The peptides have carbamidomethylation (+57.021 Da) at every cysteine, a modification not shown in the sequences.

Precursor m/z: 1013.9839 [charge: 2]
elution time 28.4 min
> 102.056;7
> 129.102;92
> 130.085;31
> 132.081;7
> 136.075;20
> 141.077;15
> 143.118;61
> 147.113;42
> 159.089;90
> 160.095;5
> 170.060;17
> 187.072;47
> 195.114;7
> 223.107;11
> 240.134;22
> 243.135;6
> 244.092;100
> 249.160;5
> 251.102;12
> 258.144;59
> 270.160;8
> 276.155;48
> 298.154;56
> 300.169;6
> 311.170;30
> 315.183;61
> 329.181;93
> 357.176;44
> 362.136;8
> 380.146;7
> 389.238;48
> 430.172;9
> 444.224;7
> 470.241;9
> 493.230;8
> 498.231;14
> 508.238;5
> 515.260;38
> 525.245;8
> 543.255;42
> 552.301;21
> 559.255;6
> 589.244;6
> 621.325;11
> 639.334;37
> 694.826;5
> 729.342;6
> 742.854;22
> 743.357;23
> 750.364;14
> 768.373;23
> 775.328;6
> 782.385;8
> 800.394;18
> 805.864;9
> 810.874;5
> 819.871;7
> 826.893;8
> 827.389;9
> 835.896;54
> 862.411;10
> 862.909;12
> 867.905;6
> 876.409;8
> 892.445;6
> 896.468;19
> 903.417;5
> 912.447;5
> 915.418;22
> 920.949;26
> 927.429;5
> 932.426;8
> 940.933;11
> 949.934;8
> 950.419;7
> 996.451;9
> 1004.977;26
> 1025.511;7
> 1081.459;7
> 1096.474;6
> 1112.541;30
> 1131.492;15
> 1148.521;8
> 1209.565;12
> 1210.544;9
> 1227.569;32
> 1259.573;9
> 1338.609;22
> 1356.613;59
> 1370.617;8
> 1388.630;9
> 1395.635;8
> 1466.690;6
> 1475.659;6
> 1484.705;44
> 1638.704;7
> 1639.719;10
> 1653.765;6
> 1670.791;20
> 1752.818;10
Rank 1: GEGIWKEDSEKESYLEK
Probability: 0.99
Molecular formula: C89H135N21O33 | Mass error: +0.1 ppm | Matched intensity: 78% | Cleavages seen: 15 of 16 | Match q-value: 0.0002 | Source protein: Protein C3orf33 (C3orf33, Q6P1S2) | Order not shown by the fragments: G1-E2
Peak labels: 147.113 [y1 +K]; 276.155 [y2 +E]; 389.238 [y3 +L]; 552.301 [y4 +Y]; 639.334 [y5 +S]; 768.373 [y6 +E]; 896.468 [y7 +K]; 1025.511 [y8 +E]; 1112.541 [y9 +S]; 1227.569 [y10 +D]; 1356.613 [y11 +E]; 1484.705 [y12 +K]; 742.854 [y12²⁺]; 1670.791 [y13 +W]; 835.896 [y13²⁺]; 892.445 [y14²⁺ +I]; 920.949 [y15²⁺ +G]; 187.072 [b2 +GE]; 244.092 [b3 +G]; 357.176 [b4 +I]; 543.255 [b5 +W]; 800.394 [b7 +KE]; 915.418 [b8 +D]; 1131.492 [b10 +SE]; 1388.630 [b12 +KE]; 1475.659 [b13 +S]; 819.871 [b14²⁺ +Y]; 876.409 [b15²⁺ +L]; 940.933 [b16²⁺ +E]; 129.102 [y1-H2O]; 130.085 [y1-NH3]; 258.144 [y2-H2O]; 621.325 [y5-H2O]; 750.364 [y6-H2O]; 1209.565 [y10-H2O]; 1210.544 [y10-NH3]; 1338.609 [y11-H2O]; 1466.690 [y12-H2O]; 1653.765 [y13-NH3]; 826.893 [y13-H2O²⁺]; 827.389 [y13-NH3²⁺]; 525.245 [b5-H2O]; 782.385 [b7-H2O]; 1370.617 [b12-H2O]; 329.181 [a4]; 515.260 [a5]; 1004.977 [p-H2O²⁺]; 223.107 [internal SY-CO]; 243.135 [internal LE]; 251.102 [internal SY]; 300.169 [internal IW]; 315.183 [internal WK]; 362.136 [internal ESY-H2O]; 380.146 [internal ESY]; 444.224 [internal WKE]; 493.230 [internal ESYL]; 508.238 [internal KESY]; 102.056 [immonium E]; 136.075 [immonium Y]; 159.089 [immonium W]; 743.357 [y12²⁺ M+1]

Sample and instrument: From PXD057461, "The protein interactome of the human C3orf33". The sample was taken from Homo sapiens. Experimental condition: strain: U2OS; material: cells; genotype: stable expression of 3xFlag-tagged C3orf33; treatment: anti-Flag affinity purification; medium: DMEM high glucose with 10% FBS; extract: anti-Flag bead eluate (3xFlag peptide competition). The sample was digested using trypsin. Spectra were acquired on Q Exactive.